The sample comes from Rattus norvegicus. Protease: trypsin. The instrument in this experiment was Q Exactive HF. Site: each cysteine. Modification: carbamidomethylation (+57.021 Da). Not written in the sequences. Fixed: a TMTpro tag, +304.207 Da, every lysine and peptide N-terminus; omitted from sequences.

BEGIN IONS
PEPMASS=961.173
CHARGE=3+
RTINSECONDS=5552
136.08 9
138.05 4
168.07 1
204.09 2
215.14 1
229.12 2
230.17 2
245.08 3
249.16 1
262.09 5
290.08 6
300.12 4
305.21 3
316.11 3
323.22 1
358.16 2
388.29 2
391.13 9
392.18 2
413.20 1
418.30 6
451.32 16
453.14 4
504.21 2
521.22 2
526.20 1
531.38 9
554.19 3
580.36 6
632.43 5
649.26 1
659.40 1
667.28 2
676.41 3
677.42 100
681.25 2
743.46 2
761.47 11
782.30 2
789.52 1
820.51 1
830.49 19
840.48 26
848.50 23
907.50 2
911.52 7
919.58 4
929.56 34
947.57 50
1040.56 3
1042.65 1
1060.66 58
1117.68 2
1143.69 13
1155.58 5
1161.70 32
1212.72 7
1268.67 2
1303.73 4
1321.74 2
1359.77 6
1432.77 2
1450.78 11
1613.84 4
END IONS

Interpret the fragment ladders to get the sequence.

Neutral precursor mass: 2880.497 Da, from m/z 961.173 at charge 3+.

y fragments, read from the C-terminus, starting with one water and one proton (19.018):
y1 451.32: +432.30 = K(+304.21)
y2 580.36: +129.04 = E
y3 677.42: +97.06 = P
y4 840.48: +163.06 = Y
y5 911.52: +71.04 = A
y6 1040.56: +129.04 = E
y7 1155.58: +115.02 = D
y8 1268.67: +113.09 = L/I
Remaining mass between the last y ion and MH+: 1612.83 = a gap of unknown composition

With a proton (1.007) as the starting point, the b ladder from the N-terminus reads:
b1 418.30: +417.29 = L/I with the terminal +304.21
b2 531.38: +113.08 = L/I
b3 632.43: +101.05 = T
b4 761.47: +129.04 = E
b5 848.50: +87.03 = S
b6 947.57: +99.07 = V
b7 1060.66: +113.09 = L/I
b8 1161.70: +101.04 = T
b9 1321.74: +160.04 = C(+57.02)
b10 1450.78: +129.04 = E
b11 1613.84: +163.06 = Y

matched_peptide = LITESVITCEYLDEAYPEK; calculated_mass = 2880.496 Da. The steps do not tell L from I, so the letters chosen there are not shown by the ladders.

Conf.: very strong, 99%
Explained peaks:
y1	451.32
y2	580.36
y3	677.42
y4	840.48
y5	911.52
y6	1040.56
y7	1155.58
y8	1268.67
b1	418.30
b2	531.38
b3	632.43
b4	761.47
b5	848.50
b6	947.57
b7	1060.66
b8	1161.70
b9	1321.74
b10	1450.78
b11	1613.84
y3-H2O	659.40
b4-H2O	743.46
b5-H2O	830.49
b6-H2O	929.56
b7-H2O	1042.65
b8-H2O	1143.69
b9-H2O	1303.73
b10-H2O	1432.77
a5	820.51
a6	919.58
internal-IT	215.14
internal-LD	229.12
internal-DE	245.08
internal-TC	262.09
internal-CE	290.08
internal-DEA	316.11
internal-LDE	358.16
internal-TCE	391.13
internal-YLD	392.18
internal-CEY	453.14
internal-ITCE	504.21
internal-EYLD	521.22
internal-TCEY	554.19
imm Y	136.08
cleaved tag	305.21